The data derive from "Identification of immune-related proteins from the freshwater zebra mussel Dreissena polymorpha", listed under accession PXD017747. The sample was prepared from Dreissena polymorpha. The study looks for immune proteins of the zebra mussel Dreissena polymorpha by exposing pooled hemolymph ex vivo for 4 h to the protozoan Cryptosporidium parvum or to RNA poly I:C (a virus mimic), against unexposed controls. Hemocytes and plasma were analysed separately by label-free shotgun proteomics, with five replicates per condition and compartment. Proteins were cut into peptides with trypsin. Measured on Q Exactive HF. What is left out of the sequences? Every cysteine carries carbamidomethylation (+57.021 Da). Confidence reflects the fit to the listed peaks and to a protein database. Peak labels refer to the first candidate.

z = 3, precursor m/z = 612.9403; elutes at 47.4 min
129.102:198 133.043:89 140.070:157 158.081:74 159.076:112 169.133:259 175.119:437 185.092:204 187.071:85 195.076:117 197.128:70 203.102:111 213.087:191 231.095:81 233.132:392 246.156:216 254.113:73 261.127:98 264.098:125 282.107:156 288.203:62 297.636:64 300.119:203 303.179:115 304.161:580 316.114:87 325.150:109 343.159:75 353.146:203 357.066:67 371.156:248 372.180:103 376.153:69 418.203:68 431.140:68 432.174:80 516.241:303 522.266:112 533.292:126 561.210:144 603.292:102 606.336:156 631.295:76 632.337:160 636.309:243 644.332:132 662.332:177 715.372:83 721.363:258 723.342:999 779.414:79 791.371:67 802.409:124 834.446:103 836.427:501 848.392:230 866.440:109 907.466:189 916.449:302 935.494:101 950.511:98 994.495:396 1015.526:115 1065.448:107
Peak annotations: 175.119 y_1 +R; 304.161 y_2 +E; 516.241 y_4 +PD; 644.332 y_5 +K; 715.372 y_6 +A; 802.409 y_7 +S; 916.449 y_8 +N; 1015.526 y_9 +V; 631.295 y_11(2+) +DM; 261.127 b_2 +M[Oxidation]L; 376.153 b_3 +D; 197.128 b_2-CH4SO; 233.132 a_2; 316.114 internal DAE; 431.140 internal DAED
Peptide candidates:
  M[Oxidation]LDAEDMVNSAKPDER (very strong, 99%)
Chemical formula: C73H121N21O30S2
Mass error: -2.1 ppm
Intensity explained: 27%
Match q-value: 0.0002
Protein: F-actin cross-linking protein (DPMN_090261, A0A9D4KXE1)
Species: Dreissena polymorpha
Order not shown by the fragments: M1-L2, A4-E5, D6-M7, P13-D14
Likely co-fragmented peptide: QCTIDGQVFR/2 at m/z 612.30, with 606.336 y_5; 721.363 y_6; 834.446 y_7; 935.494 y_8